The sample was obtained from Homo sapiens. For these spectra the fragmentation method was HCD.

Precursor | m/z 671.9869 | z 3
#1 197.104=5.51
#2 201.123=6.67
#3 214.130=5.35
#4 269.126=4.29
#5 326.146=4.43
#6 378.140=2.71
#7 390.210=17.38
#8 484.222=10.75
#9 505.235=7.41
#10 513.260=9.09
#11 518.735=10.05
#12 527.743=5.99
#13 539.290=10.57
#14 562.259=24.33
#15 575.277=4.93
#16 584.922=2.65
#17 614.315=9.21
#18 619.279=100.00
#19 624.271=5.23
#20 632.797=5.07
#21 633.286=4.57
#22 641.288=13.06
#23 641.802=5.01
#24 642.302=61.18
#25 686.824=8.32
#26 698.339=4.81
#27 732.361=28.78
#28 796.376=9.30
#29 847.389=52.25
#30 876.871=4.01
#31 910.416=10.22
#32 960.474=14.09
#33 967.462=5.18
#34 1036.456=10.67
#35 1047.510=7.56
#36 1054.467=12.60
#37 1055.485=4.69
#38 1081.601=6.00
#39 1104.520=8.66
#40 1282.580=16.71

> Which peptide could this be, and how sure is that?
GRPAMEPGNGSLDLGGDSAGR
Certainty: secure

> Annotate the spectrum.
y(7) 619.279
b(6) 642.302
y(9) 847.389
y(8) 732.361
y(6) 562.259
y(4) 390.210
b(13) 1282.580
y(10) 960.474
b(11) 1054.467
b(10)(2+) 484.222
b(11)-H2O 1036.456
b(9) 910.416
b(11)-H2O(2+) 518.735
b(8) 796.376
b(5) 513.260
y(12) 1104.520
y(15)(2+) 686.824
y(11) 1047.510
y(5) 505.235
internal SL 201.123
b(11)(2+) 527.743
b(2)-NH3 197.104
b(2) 214.130
b(13)-H2O(2+) 632.797
b(13)(2+) 641.802
b(12)-H2O(2+) 575.277
b(14)(2+) 698.339
b(13)-NH3(2+) 633.286
internal PGNG 326.146
internal PGN 269.126

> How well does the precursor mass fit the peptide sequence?
Computed m/z 671.9851, giving +2.7 ppm error.

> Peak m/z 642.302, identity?
That peak, m/z 642.302, is b(6): the first 6 residues (GRPAME), charge 1+.

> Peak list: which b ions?
b2, b5, b6, b8, b9, b10, b11, b13 and b14.